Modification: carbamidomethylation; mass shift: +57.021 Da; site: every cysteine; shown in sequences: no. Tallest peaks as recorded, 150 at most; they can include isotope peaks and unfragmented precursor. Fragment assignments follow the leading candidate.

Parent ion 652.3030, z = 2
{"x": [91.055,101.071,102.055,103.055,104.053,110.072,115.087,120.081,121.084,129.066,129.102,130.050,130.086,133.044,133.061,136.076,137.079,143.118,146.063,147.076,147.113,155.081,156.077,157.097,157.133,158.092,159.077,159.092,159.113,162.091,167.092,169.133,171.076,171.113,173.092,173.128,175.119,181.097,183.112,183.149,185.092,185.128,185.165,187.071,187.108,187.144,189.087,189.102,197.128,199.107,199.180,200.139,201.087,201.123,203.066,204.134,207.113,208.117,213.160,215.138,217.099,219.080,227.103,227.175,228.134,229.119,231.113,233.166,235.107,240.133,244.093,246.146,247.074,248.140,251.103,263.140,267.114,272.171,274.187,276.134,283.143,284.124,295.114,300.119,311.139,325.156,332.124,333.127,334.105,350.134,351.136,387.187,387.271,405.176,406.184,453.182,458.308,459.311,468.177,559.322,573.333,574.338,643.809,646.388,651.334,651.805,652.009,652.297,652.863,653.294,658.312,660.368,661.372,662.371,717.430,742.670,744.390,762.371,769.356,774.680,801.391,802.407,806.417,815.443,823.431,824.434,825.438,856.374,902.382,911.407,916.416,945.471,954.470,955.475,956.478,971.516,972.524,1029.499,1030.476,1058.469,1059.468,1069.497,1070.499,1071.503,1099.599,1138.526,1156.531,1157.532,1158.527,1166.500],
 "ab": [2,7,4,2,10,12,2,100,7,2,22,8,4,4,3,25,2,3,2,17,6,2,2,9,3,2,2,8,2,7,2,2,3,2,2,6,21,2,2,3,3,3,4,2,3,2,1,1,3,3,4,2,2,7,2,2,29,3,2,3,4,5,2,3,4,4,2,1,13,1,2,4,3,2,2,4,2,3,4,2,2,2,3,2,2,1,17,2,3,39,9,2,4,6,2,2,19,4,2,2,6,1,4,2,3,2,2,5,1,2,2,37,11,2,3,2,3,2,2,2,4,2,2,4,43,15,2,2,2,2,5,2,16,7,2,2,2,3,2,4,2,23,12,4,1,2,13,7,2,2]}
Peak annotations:
104.05 → imm M
120.08 → imm F
121.08 → imm F isotope
136.08 → imm Y
137.08 → imm Y isotope
157.13 → int. AL-CO
158.09 → y1-NH3
159.08 → int. DA-CO
175.12 → y1
185.13 → int. AL
185.17 → int. LV-CO
187.07 → int. DA
203.07 → int. SD
207.11 → a2
208.12 → a2 isotope
213.16 → int. LV
217.10 → b2-H2O
219.08 → int. DM-CO
235.11 → b2
247.07 → int. DM
251.10 → int. YS
274.19 → y2
332.12 → b3-H2O
333.13 → b3-H2O isotope
334.11 → int. SDM
350.13 → b3
351.14 → b3 isotope
387.19 → int. SDAL
387.27 → y3
458.31 → y4
459.31 → y4 isotope
573.33 → y5
574.34 → y5 isotope
660.37 → y6
661.37 → y6 isotope
662.37 → y6 2nd isotope
823.43 → y7
824.43 → y7 isotope
825.44 → y7 2nd isotope
954.47 → y8
955.48 → y8 isotope
956.48 → y8 2nd isotope
1069.50 → y9
1070.50 → y9 isotope
1071.50 → y9 2nd isotope
1138.53 → y10-H2O
1156.53 → y10
1157.53 → y10 isotope
1158.53 → y10 2nd isotope
Top candidate: FSDMYSDALVR
Conf.: 99%
PTMs: none
Molecular formula: C57H86N14O19S
Mass error: +0.0 ppm
Matched intensity: 63%
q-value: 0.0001
Source protein: Ankyrin repeat protein 1 (GL50803_0024842, A8B3A0)
Protein positions: 1790-1800
Organism: Giardia intestinalis
Neutral mass: 1302.591 Da

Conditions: Sample organism: Giardia lamblia ATCC 50803. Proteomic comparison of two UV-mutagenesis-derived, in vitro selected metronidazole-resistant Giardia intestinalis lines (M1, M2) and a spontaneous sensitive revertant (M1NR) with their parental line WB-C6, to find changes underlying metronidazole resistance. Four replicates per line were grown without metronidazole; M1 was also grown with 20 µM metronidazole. Experimental condition: material: trophozoite cells; medium: TYI-S-33; strain: WB-C6; genotype: parental, metronidazole sensitive. Enzyme used for proteolysis: trypsin. Data were collected with HCD fragmentation on Q Exactive Plus.